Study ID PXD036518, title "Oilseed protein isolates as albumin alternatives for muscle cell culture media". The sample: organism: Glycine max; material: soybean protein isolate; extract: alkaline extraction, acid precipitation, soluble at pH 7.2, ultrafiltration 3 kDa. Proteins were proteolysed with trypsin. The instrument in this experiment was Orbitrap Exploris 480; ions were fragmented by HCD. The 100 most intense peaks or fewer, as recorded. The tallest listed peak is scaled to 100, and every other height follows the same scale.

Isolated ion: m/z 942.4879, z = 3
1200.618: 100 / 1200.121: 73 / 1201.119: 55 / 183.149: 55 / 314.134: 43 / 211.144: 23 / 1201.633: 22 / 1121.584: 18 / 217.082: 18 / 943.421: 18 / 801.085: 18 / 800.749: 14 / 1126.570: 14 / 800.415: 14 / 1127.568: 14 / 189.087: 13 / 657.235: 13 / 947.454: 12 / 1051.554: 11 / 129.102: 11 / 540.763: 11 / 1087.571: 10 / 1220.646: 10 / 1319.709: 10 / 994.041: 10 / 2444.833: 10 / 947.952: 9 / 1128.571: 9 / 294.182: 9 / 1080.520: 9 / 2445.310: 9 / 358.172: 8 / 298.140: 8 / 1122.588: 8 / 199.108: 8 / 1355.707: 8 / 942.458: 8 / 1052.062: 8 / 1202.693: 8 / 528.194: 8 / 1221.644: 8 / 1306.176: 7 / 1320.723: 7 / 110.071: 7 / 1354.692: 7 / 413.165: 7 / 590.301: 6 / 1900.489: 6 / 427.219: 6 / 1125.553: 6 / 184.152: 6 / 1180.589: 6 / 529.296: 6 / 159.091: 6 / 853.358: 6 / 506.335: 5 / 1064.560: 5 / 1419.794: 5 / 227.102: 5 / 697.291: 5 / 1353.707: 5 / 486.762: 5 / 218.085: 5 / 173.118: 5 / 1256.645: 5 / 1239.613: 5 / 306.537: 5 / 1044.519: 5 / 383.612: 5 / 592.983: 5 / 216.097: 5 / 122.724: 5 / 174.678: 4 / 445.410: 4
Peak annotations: 294.18: y(2); 506.34: y(4); 1064.56: y(9); 1121.58: y(10); 1220.65: y(11); 1319.71: y(12); 994.04: y(18)²⁺; 1051.55: y(19)²⁺; 1200.12: y(22)²⁺; 217.08: b(2); 314.13: b(3); 427.22: b(4); 129.10: y(1)-H2O; 189.09: a(2); 298.14: internal-PEA; 358.17: internal-VGNS; 413.17: internal-PEAN[Deamidated]; 528.19: internal-PEAN[Deamidated]D; 657.24: internal-PEAN[Deamidated]DE; 218.09: b(2) isotope; 1052.06: y(19)²⁺ isotope; 1122.59: y(10) isotope; 1200.62: y(22)²⁺ isotope; 1201.12: y(22)²⁺ 2nd isotope; 1221.64: y(11) isotope; 1320.72: y(12) isotope
Call: SEPIPEAN[Deamidated]DEPVKVVVGNSLEDIVFK
ID confidence: strong
Alternative assignments: none close
Calculated mass: 2824.4382 Da | Matched intensity: 52% | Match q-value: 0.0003 | Observed mass: 2824.442 Da | Order not fixed by the main ion series: S1-E2, P5-A7, D9-V14, N18-D22, I23-V24, F25-K26